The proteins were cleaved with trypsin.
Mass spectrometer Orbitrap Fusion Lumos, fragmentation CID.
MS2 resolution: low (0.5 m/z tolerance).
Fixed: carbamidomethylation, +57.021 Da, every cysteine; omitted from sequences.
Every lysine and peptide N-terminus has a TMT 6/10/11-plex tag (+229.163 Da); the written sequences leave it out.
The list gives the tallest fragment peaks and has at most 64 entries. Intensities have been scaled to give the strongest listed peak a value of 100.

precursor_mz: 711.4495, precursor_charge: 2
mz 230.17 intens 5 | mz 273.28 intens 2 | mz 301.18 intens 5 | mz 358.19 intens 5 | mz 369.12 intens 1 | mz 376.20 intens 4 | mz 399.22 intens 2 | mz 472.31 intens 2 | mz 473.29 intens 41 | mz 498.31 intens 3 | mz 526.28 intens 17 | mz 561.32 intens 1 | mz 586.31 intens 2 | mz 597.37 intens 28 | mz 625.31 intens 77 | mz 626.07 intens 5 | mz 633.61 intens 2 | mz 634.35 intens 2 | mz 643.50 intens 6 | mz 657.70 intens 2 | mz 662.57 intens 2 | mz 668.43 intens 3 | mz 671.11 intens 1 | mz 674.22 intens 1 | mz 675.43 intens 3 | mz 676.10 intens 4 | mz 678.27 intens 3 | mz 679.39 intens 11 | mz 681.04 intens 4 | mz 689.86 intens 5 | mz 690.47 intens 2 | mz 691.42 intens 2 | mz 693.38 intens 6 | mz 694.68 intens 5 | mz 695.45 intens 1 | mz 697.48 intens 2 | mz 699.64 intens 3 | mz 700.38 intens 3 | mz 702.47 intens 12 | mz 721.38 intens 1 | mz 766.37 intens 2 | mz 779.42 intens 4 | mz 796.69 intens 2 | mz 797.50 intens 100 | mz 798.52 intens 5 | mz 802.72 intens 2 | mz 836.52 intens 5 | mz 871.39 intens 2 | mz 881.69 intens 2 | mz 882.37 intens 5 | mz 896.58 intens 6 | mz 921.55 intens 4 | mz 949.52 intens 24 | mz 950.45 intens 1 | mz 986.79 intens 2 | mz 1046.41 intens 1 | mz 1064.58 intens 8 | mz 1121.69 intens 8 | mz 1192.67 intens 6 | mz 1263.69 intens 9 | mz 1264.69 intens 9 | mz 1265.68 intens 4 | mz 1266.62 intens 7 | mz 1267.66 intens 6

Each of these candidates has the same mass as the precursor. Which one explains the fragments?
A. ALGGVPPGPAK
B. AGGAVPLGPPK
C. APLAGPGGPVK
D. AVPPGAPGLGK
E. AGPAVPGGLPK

Option E.

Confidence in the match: firm, 99%
Peak labels:
301.18 b(1)
376.20 y(1)
473.29 y(2)
498.31 a(4)
526.28 b(4)
586.31 y(3)
597.37 a(5)
625.31 b(5)
643.50 y(4)
700.38 y(5)
702.47 p-18^2
779.42 b(7)
797.50 y(6)
798.52 y(6) 13C
836.52 b(8)
896.58 y(7)
921.55 a(9)
949.52 b(9)
950.45 b(9) 13C
1064.58 y(9)
1121.69 y(10)